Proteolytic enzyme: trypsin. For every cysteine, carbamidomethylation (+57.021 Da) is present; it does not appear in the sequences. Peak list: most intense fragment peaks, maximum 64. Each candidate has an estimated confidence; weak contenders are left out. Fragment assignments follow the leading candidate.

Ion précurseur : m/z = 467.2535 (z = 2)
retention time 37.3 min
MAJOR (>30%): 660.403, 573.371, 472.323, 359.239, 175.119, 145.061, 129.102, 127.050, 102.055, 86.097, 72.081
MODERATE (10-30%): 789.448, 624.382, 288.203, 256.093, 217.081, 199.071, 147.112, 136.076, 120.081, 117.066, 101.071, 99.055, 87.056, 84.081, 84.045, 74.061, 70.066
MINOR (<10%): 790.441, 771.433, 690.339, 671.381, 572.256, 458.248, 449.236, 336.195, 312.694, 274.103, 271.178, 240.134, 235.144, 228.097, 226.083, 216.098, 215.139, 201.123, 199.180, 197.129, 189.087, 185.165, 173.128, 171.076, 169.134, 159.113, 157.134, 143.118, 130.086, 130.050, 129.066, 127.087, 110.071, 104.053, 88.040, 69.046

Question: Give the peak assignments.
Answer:
- imm. L/I, 86.097
- y6, 660.403
- imm. E, 102.055
- y3, 359.239
- y4, 472.323
- b2, 145.061
- y1, 175.119
- y5, 573.371
- b2-H2O, 127.050
- b3-H2O, 256.093
- a2, 117.066
- imm. E-H2O, 84.045
- y2, 288.203
- int(SE-H2O), 199.071
- int(SE), 217.081
- y7, 789.448
- imm. T, 74.061
- int(ST), 189.087
- precursor-H2O^2+, 458.248
- int(ST-H2O), 171.076
- b3, 274.103
- int(TL), 215.139
- int(TL-H2O), 197.129
- y7-H2O, 771.433
- y2-NH3, 271.178

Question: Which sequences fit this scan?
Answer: GSESTLALR (very high)